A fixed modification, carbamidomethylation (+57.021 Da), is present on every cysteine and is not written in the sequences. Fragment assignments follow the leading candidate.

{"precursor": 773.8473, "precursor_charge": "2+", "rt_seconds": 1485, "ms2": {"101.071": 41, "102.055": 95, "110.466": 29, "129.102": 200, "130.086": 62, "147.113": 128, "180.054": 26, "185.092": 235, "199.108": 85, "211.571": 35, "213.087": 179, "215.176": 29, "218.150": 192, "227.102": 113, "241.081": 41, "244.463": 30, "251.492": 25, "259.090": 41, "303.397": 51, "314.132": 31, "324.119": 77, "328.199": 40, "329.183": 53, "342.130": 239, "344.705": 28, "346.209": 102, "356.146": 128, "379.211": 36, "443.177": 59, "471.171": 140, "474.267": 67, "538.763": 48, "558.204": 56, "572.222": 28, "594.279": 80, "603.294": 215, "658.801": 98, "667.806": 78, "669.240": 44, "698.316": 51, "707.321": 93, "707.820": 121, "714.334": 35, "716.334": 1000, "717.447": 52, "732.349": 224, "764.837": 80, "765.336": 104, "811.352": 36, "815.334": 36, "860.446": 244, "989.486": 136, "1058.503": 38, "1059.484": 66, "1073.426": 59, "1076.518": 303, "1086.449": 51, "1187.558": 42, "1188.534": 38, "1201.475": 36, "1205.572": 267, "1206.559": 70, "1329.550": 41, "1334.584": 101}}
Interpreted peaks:
mz,ion
101.071,imm(Q)
102.055,imm(E)
129.102,y1-H2O
130.086,y1-NH3
147.113,y1
185.092,a2
199.108,internal PE-CO
213.087,b2
218.150,y2
227.102,internal PE
241.081,internal EE-H2O
259.090,internal EE
314.132,a3
324.119,b3-H2O
328.199,y3-H2O
329.183,y3-NH3
342.130,b3
346.209,y3
356.146,internal PEE
443.177,a4
471.171,b4
474.267,y4
538.763,y9++
558.204,b5
572.222,internal PEESE
594.279,y10-H2O++
658.801,y11-H2O++
667.806,y11++
669.240,b6-H2O
707.321,y12-H2O++
707.820,y12-NH3++
714.334,y6-H2O
716.334,y12++
732.349,y6
764.837,precursor-H2O++
765.336,precursor-NH3++
815.334,b7
860.446,y7
989.486,y8
1058.503,y9-H2O
1059.484,y9-NH3
1073.426,b9
1076.518,y9
1187.558,y10-H2O
1188.534,y10-NH3
1201.475,b10
1205.572,y10
1329.550,b11
Best candidate: DPEESEKEEQQAK
Confidence: almost certain, 99%
Modified residues: none; Formula: C62H99N17O29; Theoretical neutral mass: 1545.6795 Da; Share of listed intensity explained: 87%; Backbone bonds with an ion: 11 of 12; Observed mass: 1545.680 Da

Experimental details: Cleaved with trypsin. Measured on Q Exactive (HCD).